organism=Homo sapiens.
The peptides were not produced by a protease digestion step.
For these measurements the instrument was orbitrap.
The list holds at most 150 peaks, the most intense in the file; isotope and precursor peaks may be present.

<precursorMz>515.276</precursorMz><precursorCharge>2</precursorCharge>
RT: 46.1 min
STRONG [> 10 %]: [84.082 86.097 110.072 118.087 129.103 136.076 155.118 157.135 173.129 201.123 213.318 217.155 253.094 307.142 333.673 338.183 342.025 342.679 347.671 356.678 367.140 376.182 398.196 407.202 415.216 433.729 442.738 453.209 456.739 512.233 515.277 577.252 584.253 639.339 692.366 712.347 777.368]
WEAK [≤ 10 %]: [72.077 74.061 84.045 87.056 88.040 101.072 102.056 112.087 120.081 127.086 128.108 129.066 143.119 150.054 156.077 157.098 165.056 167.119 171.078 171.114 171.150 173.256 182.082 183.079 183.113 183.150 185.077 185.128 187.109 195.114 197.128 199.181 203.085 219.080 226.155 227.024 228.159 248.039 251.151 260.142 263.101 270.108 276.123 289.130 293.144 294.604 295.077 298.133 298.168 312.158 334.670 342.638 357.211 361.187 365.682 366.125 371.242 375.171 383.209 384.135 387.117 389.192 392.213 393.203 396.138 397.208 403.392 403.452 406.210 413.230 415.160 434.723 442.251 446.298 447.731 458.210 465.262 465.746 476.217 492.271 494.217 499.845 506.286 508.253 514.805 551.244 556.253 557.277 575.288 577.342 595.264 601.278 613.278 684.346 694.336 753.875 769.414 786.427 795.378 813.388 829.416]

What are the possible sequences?
SLHDMKTVV
Est. probability: 0.99

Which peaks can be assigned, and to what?
  173.129 a2
  415.216 y7(2+)
  110.072 imm(H)
  86.097 imm(L/I)
  356.678 b6(2+)
  712.347 b6
  84.082 imm(K-17)
  453.209 b4
  515.277 prec(2+)
  584.253 b5
  338.183 b3
  253.094 internal HD
  201.123 b2
  217.155 y2
  512.233 internal HDMK
  407.202 b7(2+)
  118.087 y1
  398.196 b7-18(2+)
  456.739 b8(2+)
  347.671 b6-18(2+)
  692.366 y6
  813.388 b7
  384.135 internal HDM
  694.336 b6-18
  795.378 b7-18
  476.217 internal DMKT
  183.113 b2-18
  406.210 y7-18(2+)
  829.416 y7
  447.731 b8-18(2+)
  74.061 imm(T)
  556.253 a5
  260.142 internal MK
  446.298 y4
  375.171 internal DMK
  577.342 y5
  251.151 internal LH
  88.040 imm(D)